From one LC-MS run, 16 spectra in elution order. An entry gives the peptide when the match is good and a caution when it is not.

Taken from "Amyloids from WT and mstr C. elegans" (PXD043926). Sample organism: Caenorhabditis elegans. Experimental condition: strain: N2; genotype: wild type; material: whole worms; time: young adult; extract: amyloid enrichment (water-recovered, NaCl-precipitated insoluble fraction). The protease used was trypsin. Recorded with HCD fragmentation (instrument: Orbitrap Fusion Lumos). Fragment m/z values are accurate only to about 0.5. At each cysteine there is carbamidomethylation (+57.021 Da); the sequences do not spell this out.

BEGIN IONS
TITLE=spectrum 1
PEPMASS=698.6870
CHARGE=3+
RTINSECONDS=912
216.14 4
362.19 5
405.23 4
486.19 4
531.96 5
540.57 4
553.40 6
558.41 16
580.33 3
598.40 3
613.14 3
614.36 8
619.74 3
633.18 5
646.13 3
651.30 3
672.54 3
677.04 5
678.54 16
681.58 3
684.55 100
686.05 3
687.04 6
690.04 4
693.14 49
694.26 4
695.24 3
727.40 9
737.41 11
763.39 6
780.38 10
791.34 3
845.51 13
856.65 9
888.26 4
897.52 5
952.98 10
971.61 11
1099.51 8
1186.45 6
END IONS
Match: TREQVLEDQSKPYDSK[+43.0058]K
Conf.: 0.75
Close rivals: TREQVLEDQSKPYDSKK[+43.0058], probability 0.05
Peaks accounted for (best match):
405.23	y3
486.19	b8^2
553.40	y9-H2O^2
614.36	b5
619.74	y10^2
684.55	y11^2
727.40	b6
763.39	y6-NH3
780.38	y6
845.51	b14^2
971.61	b8
1099.51	b9
1186.45	b10

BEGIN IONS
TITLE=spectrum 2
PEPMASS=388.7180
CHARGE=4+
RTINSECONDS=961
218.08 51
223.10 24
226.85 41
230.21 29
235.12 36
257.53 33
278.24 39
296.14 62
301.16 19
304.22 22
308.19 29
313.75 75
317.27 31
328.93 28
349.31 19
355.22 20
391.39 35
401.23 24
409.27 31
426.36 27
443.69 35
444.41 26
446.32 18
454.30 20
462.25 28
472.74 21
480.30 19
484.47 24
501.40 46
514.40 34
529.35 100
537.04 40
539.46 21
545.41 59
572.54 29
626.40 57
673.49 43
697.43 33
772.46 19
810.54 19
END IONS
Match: TGHLAAN[+0.9840]NVKVEVAK
Conf.: 0.70
Close rivals: TGHLAANN[+0.9840]VKVEVAK, probability 0.25
Peaks accounted for (best match):
218.08	y2
296.14	b3
317.27	y3
409.27	b4
443.69	y8^2
446.32	y4
462.25	b5-H2O
480.30	b5
484.47	y14^3
501.40	y9^2
537.04	y10^2
545.41	y5
572.54	y11^2
673.49	y6
697.43	y13^2
772.46	y7

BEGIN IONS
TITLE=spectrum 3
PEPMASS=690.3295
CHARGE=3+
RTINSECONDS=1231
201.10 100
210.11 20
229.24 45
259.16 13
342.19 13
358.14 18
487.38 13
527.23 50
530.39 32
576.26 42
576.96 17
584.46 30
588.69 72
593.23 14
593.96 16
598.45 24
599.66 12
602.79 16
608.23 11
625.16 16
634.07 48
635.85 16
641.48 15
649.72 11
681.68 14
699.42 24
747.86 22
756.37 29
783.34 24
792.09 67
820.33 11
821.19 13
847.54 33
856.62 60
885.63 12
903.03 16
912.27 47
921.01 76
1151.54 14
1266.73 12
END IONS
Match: DLEEANMN[+0.9840]HENQLGGLRK
Conf.: 0.95
Peaks accounted for:
201.10	a2
229.24	b2
358.14	b3
487.38	b4
530.39	y5
576.26	y10^2
634.07	y11^2
649.72	b11^2
699.42	y12^2
747.86	y13-NH3^2 or y13-H2O^2
756.37	y13^2
792.09	y14^2
856.62	y15^2
885.63	y8
921.01	y16^2
1151.54	y10
1266.73	y11

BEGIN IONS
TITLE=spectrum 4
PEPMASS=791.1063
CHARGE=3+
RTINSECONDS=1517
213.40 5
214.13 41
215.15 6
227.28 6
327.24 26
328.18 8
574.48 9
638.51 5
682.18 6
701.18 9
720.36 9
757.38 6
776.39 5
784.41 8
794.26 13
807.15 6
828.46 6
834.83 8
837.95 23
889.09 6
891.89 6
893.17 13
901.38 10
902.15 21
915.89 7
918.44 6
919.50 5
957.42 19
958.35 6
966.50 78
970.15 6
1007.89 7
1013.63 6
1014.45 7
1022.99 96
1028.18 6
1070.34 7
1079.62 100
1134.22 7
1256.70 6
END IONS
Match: NVIIEQSWGSPKITKDGVTVAK via the M+1 peak
Conf.: 0.80
Close rivals: NVIIEQ[+0.9840]SWGSPKITKDGVTVAK, probability 0.10
Peaks accounted for (best match):
214.13	b2
327.24	b3
574.48	y6
682.18	y19^3
701.18	y14^2
784.41	b7
794.26	y15^2
828.46	y16-H2O^2
837.95	y16^2
901.38	y17^2 or y9-NH3
957.42	y18-H2O^2 or y18-NH3^2
966.50	y18^2
1022.99	y19^2
1070.34	y20-H2O^2
1256.70	y12

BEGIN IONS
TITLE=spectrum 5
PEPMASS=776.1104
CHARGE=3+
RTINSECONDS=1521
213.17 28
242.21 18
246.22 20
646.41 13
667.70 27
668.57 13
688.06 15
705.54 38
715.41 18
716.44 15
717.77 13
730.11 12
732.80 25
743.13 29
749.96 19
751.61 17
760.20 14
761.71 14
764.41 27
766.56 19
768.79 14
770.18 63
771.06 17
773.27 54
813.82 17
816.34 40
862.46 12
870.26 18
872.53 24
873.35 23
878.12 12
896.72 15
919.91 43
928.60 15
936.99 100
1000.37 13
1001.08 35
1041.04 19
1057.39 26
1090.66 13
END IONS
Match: VLLKQLTALGSRPSGSDN[+0.9840]LEVK
Conf.: 0.50
Close rivals: VLLKQLTALGSRPSGSDNLEVK via the M+1 peak, probability 0.35
Peaks accounted for (best match):
213.17	b2
246.22	y2
705.54	y20^3
732.80	b14^2
761.71	b15^2
770.18	precursor-H2O^3
816.34	y16^2
862.46	y8
919.91	b18^2
936.99	y18^2
1001.08	y19^2
1041.04	b20^2
1057.39	y20^2
1090.66	b21^2

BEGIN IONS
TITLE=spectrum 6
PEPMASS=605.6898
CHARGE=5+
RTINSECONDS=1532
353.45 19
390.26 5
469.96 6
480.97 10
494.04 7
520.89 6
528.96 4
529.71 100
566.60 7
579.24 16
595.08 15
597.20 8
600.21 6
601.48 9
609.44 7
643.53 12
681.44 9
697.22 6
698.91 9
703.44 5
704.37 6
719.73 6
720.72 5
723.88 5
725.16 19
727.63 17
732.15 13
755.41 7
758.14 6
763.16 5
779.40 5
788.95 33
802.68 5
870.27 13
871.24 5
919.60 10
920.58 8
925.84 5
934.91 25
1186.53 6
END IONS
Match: VDSYVRDIHTPYEYEVPSTYDRYR via the M+1 peak
Conf.: 0.90
Peaks accounted for:
480.97	y7^2
529.71	y8^2
579.24	y9^2
609.44	y4
643.53	y10^2
703.44	b6-NH3
723.88	b12^2
725.16	y11^2
755.41	y5-NH3
779.40	b13-H2O^2
870.27	b14^2
919.60	y14^2
934.91	b15^2
1186.53	b10

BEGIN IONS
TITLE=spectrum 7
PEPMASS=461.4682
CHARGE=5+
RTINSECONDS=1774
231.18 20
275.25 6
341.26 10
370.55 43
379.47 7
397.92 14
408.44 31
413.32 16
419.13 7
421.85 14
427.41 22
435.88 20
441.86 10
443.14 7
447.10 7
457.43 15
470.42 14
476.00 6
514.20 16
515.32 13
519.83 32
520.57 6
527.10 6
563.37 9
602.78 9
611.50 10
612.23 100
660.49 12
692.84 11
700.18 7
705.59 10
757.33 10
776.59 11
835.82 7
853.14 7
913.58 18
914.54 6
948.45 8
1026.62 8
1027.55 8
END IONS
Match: IGGPEERMPIPVIHAFGILKK via the M+1 peak
Conf.: 0.99
Peaks accounted for:
275.25	y2
370.55	b7^2
408.44	y11^3
435.88	b8^2
457.43	y8^2
514.20	y9^2
563.37	y10^2
612.23	y11^2
692.84	y18^3
705.59	y6
776.59	y7
913.58	y8
914.54	y8 isotope
1026.62	y9

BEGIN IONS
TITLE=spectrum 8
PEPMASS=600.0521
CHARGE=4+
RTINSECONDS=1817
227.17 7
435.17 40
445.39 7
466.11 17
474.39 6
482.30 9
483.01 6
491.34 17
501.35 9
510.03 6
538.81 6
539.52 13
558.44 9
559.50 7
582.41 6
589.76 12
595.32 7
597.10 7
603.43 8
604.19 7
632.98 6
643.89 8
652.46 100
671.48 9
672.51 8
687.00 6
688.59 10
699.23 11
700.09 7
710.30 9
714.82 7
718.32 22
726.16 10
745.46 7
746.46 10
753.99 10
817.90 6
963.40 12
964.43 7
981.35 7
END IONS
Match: NMDRQFNGMPEYELLIKAAR via the M+1 peak
Conf.: 0.85
Peaks accounted for:
435.17	y11^3
445.39	y4
482.30	b8^2
558.44	y5
603.43	y10^2
671.48	y6
963.40	b8
964.43	b8 isotope

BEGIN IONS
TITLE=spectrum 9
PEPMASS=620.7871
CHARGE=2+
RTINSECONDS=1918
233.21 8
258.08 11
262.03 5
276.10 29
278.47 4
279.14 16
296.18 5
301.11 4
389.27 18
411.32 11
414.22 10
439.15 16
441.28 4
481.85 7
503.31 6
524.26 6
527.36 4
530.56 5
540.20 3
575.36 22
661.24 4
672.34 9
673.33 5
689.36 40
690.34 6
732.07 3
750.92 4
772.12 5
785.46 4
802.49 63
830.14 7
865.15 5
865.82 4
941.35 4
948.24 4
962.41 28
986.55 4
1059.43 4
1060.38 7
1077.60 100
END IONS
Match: YN[+0.9840]CLNWLEK
Conf.: 0.95
Peaks accounted for:
258.08	y2-H2O
262.03	b2-NH3
276.10	y2
279.14	b2
389.27	y3
411.32	a3
439.15	b3
481.85	y7^2
524.26	a4
575.36	y4
672.34	y5-NH3
673.33	y5-NH3 isotope
689.36	y5
690.34	y5 isotope
785.46	y6-NH3
802.49	y6
962.41	y7
1059.43	y8-H2O
1077.60	y8

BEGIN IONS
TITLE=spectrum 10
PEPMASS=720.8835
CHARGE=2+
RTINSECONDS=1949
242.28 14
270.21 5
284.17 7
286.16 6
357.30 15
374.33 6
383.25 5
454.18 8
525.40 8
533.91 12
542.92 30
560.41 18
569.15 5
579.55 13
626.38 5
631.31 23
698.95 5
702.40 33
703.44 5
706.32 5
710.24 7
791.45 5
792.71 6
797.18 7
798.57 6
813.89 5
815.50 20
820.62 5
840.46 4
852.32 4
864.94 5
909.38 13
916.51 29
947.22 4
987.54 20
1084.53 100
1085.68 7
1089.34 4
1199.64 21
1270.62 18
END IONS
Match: AVADPATLAAWAQR
Conf.: 0.99
Peaks accounted for:
242.28	b3
286.16	y2-NH3
357.30	b4
374.33	y3
454.18	b5
525.40	b6
533.91	y10-H2O^2
542.92	y10^2
560.41	y4
626.38	b7
631.31	y5
702.40	y6
703.44	y6 isotope
798.57	y7-NH3
815.50	y7
916.51	y8
987.54	y9
1084.53	y10
1085.68	y10 isotope
1199.64	y11
1270.62	y12

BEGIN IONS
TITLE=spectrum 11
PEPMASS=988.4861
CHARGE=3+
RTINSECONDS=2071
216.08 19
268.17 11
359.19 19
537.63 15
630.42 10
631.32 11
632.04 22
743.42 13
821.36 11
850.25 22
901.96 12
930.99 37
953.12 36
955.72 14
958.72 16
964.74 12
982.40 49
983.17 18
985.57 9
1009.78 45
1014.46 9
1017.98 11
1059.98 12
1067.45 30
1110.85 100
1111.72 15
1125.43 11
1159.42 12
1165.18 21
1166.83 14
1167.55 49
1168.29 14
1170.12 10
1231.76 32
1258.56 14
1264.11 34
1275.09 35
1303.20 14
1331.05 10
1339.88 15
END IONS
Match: ATLESKLSDITGQLEDMQERN[+0.9840]EDLAR
Conf.: 0.45
Close rivals: ATLESKLSDITGQLEDMQERNEDLAR via the M+1 peak, probability 0.20; ATLESKLSDITGQ[+0.9840]LEDMQERNEDLAR, probability 0.15; ATLESKLSDITGQLEDMQ[+0.9840]ERNEDLAR, probability 0.10
Peaks accounted for (best match):
268.17	b3-H2O
359.19	y3
630.42	b6
632.04	y10^2
743.42	b7
953.12	y16^2
982.40	precursor-H2O^3
985.57	y8-H2O
1009.78	y17^2
1067.45	y18^2
1110.85	y19^2
1159.42	b11 or y20-NH3^2
1167.55	y20^2
1231.76	y21^2
1275.09	y22^2
1303.20	b23^2
1339.88	y23^2

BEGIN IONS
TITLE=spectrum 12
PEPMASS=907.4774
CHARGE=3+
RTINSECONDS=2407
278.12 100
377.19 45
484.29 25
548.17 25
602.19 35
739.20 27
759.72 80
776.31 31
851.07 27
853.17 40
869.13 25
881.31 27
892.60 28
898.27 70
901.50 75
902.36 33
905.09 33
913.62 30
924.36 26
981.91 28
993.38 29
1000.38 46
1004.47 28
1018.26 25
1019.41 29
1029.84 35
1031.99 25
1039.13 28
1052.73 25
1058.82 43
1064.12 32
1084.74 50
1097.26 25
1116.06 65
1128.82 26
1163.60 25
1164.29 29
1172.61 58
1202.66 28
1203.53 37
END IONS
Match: YNVLNWLEKNKDPLNDTVVSVMK via the M+1 peak
Conf.: 0.40
Close rivals: YNVLNWLEKNKDPLN[+0.9840]DTVVSVMK, probability 0.15
Peaks accounted for (best match):
278.12	y2 or b2
377.19	y3 or b3
602.19	y11^2
759.72	b12^2
853.17	y22^3
901.50	precursor-H2O^3
1004.47	a8
1029.84	b17^2
1058.82	y18^2
1116.06	y19^2
1128.82	b19^2
1202.66	y11

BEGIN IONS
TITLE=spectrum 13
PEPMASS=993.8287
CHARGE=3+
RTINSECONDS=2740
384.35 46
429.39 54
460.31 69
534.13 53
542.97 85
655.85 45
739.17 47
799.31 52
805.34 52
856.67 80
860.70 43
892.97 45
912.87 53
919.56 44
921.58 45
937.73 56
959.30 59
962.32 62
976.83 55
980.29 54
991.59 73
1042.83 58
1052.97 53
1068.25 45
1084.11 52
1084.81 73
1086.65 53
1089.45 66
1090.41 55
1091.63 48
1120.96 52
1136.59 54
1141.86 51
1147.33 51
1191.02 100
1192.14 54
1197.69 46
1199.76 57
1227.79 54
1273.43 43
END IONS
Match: QSKGNDLLVEIWQDYTTQEEAAAK[+43.0058]AK
Conf.: 0.40
Peaks accounted for:
460.31	y4
542.97	b10^2
799.31	y14^2
856.67	b8
860.70	y8
1084.81	b10
1089.45	y10
1090.41	y10 isotope
1197.69	b11

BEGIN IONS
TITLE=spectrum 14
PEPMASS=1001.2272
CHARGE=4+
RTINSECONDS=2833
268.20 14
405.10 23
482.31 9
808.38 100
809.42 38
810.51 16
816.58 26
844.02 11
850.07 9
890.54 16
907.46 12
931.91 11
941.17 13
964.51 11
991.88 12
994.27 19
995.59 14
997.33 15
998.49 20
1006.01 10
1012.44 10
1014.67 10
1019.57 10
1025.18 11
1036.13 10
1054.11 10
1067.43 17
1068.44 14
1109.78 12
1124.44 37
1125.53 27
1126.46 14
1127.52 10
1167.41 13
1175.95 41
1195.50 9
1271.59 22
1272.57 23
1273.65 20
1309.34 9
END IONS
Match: ATGSEIFCPGKCASIQATLNQDPVAIFGCVPTQFCR via the M+1 peak
Conf.: 0.90
Peaks accounted for:
482.31	y3
808.38	y6
809.42	y6 isotope
907.46	y7
931.91	b18-NH3^2 or b18-H2O^2
997.33	b19^2
1054.11	b20^2
1067.43	y8
1068.44	y8 isotope
1124.44	y9
1125.53	y9 isotope
1175.95	b22^2
1271.59	y10
1309.34	b25^2

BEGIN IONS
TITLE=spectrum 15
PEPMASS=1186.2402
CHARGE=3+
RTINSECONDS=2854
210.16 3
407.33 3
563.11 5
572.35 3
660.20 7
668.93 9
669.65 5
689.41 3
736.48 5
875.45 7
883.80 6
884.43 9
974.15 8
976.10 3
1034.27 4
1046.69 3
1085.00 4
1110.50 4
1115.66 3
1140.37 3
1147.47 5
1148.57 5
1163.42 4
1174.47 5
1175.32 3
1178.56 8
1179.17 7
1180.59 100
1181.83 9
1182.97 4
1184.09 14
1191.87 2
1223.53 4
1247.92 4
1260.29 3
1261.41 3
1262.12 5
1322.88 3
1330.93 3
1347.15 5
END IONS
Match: QRPREEQAEPDGEEDALNAAAMLGIQAEEFLK via the M+1 peak
Conf.: 0.90
Peaks accounted for:
407.33	y3
668.93	b11^2
883.80	b15^2
976.10	b17^2
1034.27	y9
1110.50	y21^2
1147.47	y10
1180.59	precursor-NH3^3

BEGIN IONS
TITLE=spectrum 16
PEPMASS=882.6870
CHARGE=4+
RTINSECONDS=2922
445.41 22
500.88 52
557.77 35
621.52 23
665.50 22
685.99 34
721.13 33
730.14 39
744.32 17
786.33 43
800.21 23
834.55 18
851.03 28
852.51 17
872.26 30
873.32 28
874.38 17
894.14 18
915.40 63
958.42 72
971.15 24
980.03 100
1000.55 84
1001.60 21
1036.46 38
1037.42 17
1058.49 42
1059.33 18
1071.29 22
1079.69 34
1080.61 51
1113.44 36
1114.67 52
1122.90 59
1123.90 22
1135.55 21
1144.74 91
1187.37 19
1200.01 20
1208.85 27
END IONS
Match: NYQHEAEQLQESLEEEIEGK[+43.0058]NEILRQLSK
Conf.: 0.35
Peaks accounted for:
500.88	b8^2
621.52	b10^2
685.99	b11^2
744.32	y6
786.33	b13^2 or y13^2
872.26	b7
915.40	y15^2 or b15^2
1000.55	b8
1001.60	b8 isotope
1036.46	y17^2 or b17^2
1079.69	y18^2
1113.44	b9